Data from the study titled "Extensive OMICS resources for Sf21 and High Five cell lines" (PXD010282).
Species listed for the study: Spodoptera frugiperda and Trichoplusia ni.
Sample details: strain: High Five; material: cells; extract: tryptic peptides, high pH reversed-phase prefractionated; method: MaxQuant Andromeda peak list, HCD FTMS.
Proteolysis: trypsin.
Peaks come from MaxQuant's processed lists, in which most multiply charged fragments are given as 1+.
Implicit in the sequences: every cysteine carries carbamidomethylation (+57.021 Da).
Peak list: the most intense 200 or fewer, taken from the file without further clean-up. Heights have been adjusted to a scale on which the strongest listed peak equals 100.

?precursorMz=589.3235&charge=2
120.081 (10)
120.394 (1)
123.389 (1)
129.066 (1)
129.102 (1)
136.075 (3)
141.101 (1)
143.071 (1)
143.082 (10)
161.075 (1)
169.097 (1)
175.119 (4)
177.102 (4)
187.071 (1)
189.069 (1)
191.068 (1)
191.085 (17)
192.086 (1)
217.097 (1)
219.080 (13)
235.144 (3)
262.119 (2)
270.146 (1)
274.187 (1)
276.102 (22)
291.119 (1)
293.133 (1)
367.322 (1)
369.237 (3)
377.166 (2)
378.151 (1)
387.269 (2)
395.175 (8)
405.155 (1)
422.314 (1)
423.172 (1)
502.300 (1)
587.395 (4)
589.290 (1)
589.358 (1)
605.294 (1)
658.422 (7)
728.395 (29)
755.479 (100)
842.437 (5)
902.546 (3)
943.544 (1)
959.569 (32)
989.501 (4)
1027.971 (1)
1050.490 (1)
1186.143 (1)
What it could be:
1. SMGFPATVLVR (prob. 99%)
Modified residues: none
Elemental formula: C53H88N14O14S
Theoretical neutral mass: 1176.6325 Da
Bonds covered: 7 of 10
Observed mass: 1176.632 Da
Termini: one end was not made by the enzyme
Residues whose order the peaks leave open: S1-M2, A6-V8
Explained peaks: [(120.081, "imm(F)"), (141.101, "internal-PA-CO"), (161.075, "internal-MG-CO"), (169.097, "internal-PA"), (175.119, "y1"), (189.069, "internal-MG"), (191.085, "a2"), (192.086, "a2 13C"), (219.080, "b2"), (270.146, "internal-PAT"), (274.187, "y2"), (276.102, "b3"), (369.237, "y7-H2O++"), (387.269, "y3"), (395.175, "a4"), (405.155, "b4-H2O"), (423.172, "b4"), (658.422, "y6"), (755.479, "y7"), (902.546, "y8"), (959.569, "y9")]